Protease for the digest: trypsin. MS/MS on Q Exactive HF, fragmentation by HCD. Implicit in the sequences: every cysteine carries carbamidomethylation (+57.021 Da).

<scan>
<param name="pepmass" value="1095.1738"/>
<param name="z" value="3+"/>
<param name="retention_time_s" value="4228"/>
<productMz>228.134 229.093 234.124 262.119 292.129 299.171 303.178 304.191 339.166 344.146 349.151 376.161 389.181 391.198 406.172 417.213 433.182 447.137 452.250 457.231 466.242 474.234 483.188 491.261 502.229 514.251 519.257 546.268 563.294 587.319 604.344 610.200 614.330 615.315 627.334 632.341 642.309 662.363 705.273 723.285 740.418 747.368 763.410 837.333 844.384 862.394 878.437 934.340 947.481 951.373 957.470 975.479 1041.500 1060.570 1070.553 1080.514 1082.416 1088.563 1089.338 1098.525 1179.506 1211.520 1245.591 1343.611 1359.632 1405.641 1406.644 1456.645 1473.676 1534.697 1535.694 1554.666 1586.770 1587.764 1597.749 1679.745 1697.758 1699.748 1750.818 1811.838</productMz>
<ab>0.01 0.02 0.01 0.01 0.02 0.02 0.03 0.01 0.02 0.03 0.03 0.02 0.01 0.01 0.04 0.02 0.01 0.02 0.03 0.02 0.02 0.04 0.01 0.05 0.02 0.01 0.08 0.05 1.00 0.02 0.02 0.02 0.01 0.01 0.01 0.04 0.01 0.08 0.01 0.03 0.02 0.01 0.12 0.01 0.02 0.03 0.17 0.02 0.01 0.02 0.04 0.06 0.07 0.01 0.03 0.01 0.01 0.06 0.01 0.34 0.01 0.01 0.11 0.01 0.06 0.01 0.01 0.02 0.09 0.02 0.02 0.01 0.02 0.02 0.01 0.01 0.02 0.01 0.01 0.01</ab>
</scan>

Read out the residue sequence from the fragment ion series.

The precursor is at m/z 1095.1738, its charge is 3+, and its neutral mass is 3282.500 Da.

Start at 19.018 (water plus a proton) and follow the y series from the C-terminus:
y2 303.178: +284.160 = a gap that fits Q + R (order open)
y3 466.242: +163.064 = Y
y4 563.294: +97.052 = P
y5 662.363: +99.069 = V
y6 763.410: +101.047 = T
y7 878.437: +115.027 = D
y8 1041.500: +163.063 = Y
y9 1098.525: +57.025 = G
y10 1245.591: +147.066 = F
y11 1359.632: +114.041 = N
y12 1473.676: +114.044 = N
y13 1586.770: +113.094 = L/I
Remaining mass between the last y ion and MH+: 1696.74 = unidentified residues

b series | from N-terminus | start H+ (1.007):
b(n) 349.151: +348.144 = unidentified residues
b(n) 406.172: +57.021 = G
b(n) 519.257: +113.085 = L/I
b(n) 632.341: +113.084 = L/I
b(n) 747.368: +115.027 = D
b(n) 862.394: +115.026 = D
b(n) 975.479: +113.085 = L/I
b(n) 1088.563: +113.084 = L/I
b(n) 1405.641: +317.078 = unidentified residues
b(n) 1534.697: +129.056 = E
b(n) 1697.758: +163.061 = Y

The steps fix <gap 348.144>GLLDDLL<gap 317.078>EYLNNFGYDTVPY<gap 284.160>, where a mass stands for residues that they leave open. Any L could be I.

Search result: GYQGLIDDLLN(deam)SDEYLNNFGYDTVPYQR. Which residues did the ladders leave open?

The gap of 348.144 is GYQ, calculated 348.143.
The gap of 317.078 is N(deam)SD, calculated 317.086.
The gap of 284.160 is QR, calculated 284.160.
Peptide mass: 3282.499 Da (calculated).

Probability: 95%
Assignments: y_2 (303.178), y_3 (466.242), y_4 (563.294), y_5 (662.363), y_6 (763.410), y_7 (878.437), y_8 (1041.500), y_9 (1098.525), y_10 (1245.591), y_11 (1359.632), y_12 (1473.676), y_13 (1586.770), b_3 (349.151), b_4 (406.172), b_5 (519.257), b_6 (632.341), b_7 (747.368), b_8 (862.394), b_9 (975.479), b_10 (1088.563), b_13 (1405.641), b_14 (1534.697), b_15 (1697.758), y_4-NH3 (546.268), y_9-H2O (1080.514), y_12-NH3 (1456.645), b_5-NH3 (502.229), b_6-H2O (614.330), b_6-NH3 (615.315), b_8-H2O (844.384), b_9-H2O (957.470), b_10-H2O (1070.553), b_15-H2O (1679.745), a_5 (491.261), a_6 (604.344), a_9 (947.481), a_10 (1060.570), int. LN (228.134), int. NN (229.093), int. NF-CO (234.124), int. NF (262.119), int. YQ (292.129), int. QGL (299.171), int. IDD (344.146), int. NNF (376.161), int. PYQ (389.181), int. YLN (391.198), int. NNFG (433.182), int. N(deam)SDE (447.137), int. LIDD (457.231), int. FGYD (483.188), b_13 M+1 (1406.644), b_14 M+1 (1535.694), y_13 M+1 (1587.764)